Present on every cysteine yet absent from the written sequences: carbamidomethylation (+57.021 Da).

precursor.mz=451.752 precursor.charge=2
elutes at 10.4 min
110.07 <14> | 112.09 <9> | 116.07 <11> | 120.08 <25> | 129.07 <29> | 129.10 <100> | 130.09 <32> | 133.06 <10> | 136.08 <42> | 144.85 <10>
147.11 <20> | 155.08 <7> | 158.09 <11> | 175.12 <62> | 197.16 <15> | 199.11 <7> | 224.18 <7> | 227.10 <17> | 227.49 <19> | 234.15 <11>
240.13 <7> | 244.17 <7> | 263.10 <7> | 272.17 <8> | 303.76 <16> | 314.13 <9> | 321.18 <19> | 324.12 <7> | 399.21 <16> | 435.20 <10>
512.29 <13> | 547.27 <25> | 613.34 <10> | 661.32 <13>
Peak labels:
147.11: y1 +K
234.15: y2 +S
321.18: y3 +S
547.27: y5 +PE
661.32: y6 +N
129.10: y1-H2O
130.09: y1-NH3
224.18: b2-H2O
Likeliest peptide: KINPESSK
Est. probability: 99%
Alternatives: none
Chemical formula: C38H67N11O14 | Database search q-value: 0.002 | Protein match: Nuclear migration protein nudC (nudC, Q9VVA6) | Protein positions: 269-276 | Protein's organism: Drosophila melanogaster

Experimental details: The origin of the sample is Drosophila melanogaster. Conditions of this sample: extract: affinity pull-down. Protein digestion was performed with trypsin. Instrument used: Q Exactive. Fragmentation used: HCD.